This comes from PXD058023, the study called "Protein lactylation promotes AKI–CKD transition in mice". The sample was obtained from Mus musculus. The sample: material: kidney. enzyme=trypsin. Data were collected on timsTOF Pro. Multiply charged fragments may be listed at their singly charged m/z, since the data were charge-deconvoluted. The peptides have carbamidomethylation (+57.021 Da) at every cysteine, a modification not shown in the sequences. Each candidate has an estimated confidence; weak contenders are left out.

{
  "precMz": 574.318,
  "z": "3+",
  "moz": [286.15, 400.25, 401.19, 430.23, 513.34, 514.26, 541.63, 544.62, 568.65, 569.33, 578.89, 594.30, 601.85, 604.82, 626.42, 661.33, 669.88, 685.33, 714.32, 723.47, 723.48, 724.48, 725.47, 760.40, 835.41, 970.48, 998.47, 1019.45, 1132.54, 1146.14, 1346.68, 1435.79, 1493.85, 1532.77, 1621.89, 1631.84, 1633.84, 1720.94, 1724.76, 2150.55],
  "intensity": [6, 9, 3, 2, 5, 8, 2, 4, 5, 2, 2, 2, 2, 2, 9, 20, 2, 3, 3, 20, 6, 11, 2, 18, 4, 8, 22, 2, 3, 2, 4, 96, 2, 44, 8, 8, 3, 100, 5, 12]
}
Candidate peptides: {"VWPHK[Lactyl]DYPLIPVGK": 0.85}
Mods: lactylation on K5 | Formula: C84H125N19O20 | Matched intensity: 60% | Cleavages seen: 8 of 13 | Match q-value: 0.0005 | Protein match: Catalase (Cat, P24270) | Species: Mus musculus
Matched peaks: 286.15: b2; 400.25: y4; 513.34: y5; 568.65: p-17^3; 604.82: b9^2; 626.42: y6; 669.88: y11^2; 723.48: y7; 835.41: b6; 970.48: a7; 998.47: b7; 1435.79: y12; 1621.89: y13; 1720.94: p